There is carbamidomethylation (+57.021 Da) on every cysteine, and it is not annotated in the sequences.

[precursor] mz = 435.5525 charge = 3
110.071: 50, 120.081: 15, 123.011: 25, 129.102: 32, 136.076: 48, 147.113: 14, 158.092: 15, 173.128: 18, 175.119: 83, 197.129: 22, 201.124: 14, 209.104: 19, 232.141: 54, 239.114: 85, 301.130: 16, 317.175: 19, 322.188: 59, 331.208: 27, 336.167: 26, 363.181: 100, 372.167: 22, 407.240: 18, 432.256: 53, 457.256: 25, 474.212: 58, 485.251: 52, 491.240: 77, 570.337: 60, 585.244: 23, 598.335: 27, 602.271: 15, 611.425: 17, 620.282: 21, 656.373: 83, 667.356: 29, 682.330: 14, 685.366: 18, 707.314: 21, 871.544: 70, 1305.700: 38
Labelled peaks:
110.071 → H immonium
136.076 → Y immonium
158.092 → y1-NH3
173.128 → internal LS-CO
175.119 → y1
201.124 → internal LS
209.104 → internal AH
301.130 → internal HY
322.188 → b3
363.181 → y3
372.167 → internal AHY
457.256 → a4
474.212 → y4-NH3
485.251 → b4
491.240 → y4
570.337 → a5
598.335 → b5
602.271 → y5-H2O
620.282 → y5
667.356 → b6-H2O
685.366 → b6
707.314 → y6
Candidates, best first:
1. LAHYLSEQGMR (confident, 99%)
PTMs: none; Calculated monoisotopic mass: 1303.6343 Da; Mass error: +1.0 ppm; Bonds covered: 7 of 10; Neutral mass: 1303.636 Da; Order not shown by the fragments: L1-H3, G9-M10

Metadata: Proteins were cut into peptides with trypsin. The measurements were made on Orbitrap Exploris 480.